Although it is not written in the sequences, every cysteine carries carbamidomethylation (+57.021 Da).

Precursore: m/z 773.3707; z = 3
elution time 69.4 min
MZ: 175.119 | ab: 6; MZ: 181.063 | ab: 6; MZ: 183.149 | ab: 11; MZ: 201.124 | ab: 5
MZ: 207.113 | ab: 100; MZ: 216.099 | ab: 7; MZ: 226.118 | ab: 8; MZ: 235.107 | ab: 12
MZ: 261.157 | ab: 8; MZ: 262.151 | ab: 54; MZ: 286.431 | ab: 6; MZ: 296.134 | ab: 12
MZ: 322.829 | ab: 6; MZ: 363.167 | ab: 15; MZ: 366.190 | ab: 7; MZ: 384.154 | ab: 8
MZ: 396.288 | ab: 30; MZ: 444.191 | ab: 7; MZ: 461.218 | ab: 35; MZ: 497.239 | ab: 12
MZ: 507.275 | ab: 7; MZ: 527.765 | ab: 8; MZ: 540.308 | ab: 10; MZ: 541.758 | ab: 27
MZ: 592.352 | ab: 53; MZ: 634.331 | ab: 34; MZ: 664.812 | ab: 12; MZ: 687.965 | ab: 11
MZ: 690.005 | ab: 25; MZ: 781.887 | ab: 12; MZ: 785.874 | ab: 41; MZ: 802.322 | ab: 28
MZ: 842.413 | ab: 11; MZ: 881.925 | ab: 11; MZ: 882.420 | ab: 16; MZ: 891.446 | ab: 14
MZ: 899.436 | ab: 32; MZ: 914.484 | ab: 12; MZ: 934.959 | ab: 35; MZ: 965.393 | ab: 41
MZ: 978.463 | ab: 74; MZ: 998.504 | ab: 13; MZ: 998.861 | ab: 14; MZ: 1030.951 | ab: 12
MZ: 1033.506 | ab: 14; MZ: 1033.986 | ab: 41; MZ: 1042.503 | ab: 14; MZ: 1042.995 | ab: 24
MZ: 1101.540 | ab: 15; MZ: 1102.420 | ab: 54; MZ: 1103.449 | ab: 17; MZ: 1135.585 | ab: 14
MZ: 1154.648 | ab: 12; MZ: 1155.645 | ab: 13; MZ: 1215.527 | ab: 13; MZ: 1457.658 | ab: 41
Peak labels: 175.12 y1, 207.11 a2, 216.10 internal-QS, 235.11 b2, 262.15 y2, 363.17 b3, 664.81 y10++, 785.87 y12++, 802.32 y6, 842.41 y13++, 891.45 b15++, 899.44 y14++, 934.96 y15++, 965.39 y7, 978.46 y16++, 1033.51 y17-H2O++, 1033.99 y17-NH3++, 1042.50 y17++, 1215.53 y9, 1457.66 y11
Proposed peptides: {"SFQSANIIELLHYHQCDSR": 0.99}
PTMs: only the fixed ones
Calculated monoisotopic mass: 2317.0910 Da
Precursor error: -0.3 ppm
Matched intensity: 51%
Organism: Homo sapiens
Precursor neutral mass: 2317.090 Da
Residues the ladder does not order: S1-F2, L11-H12, H14-Q15, C16-D17

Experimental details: The sample originates from Homo sapiens. The sample: strain: U2OS; treatment: hydroxyurea; time: 2 h; extract: His10-SUMO-2 conjugate purification (denaturing). Digest: trypsin. Spectra were acquired by HCD fragmentation.